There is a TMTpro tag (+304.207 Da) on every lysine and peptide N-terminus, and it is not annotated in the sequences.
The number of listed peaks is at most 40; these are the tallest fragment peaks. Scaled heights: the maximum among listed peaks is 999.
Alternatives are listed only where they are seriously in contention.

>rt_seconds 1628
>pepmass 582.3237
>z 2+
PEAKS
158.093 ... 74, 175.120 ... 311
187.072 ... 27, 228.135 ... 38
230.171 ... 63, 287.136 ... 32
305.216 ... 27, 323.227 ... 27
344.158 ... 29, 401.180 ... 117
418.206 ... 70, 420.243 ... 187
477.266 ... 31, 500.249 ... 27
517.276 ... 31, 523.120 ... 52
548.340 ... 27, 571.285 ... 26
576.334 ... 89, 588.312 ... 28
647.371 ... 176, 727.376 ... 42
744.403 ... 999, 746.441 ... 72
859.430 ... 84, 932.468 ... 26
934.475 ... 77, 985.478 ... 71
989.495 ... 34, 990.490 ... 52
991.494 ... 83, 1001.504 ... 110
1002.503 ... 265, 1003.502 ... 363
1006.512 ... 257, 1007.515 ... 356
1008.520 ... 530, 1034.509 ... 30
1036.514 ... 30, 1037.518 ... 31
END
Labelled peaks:
175.120	y1
418.206	y4
517.276	y5
588.312	y6
744.403	y8
420.243	b1
477.266	b2
576.334	b3
647.371	b4
746.441	b5
158.093	y1-NH3
287.136	y2-NH3
344.158	y3-NH3
401.180	y4-NH3
500.249	y5-NH3
571.285	y6-NH3
727.376	y8-NH3
548.340	a3
187.072	int GE
228.135	int GVA
305.216	whole tag
Assignment: DGVAVGGER
Estimated confidence: 99%
Modifications: only the fixed ones
Chemical formula: C42[13C]7H83N13[15N]2O17
Theoretical neutral mass: 1162.6267 Da
Precursor error: +5.3 ppm
Intensity explained: 49%
Cleavages seen: 6 of 8
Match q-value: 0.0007
Source protein: XK-related protein 7 (Xkr7, Q5GH64)
Species: Mus musculus
Order taken from the database: G6-E8

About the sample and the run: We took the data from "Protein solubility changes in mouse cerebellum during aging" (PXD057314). Sample from Mus musculus. Experimental condition: run type: fraction series; material: cerebellum; fraction: 30. Proteins were digested with trypsin. The peptide ions were fragmented by HCD; the mass spectrometer was Orbitrap Exploris 480.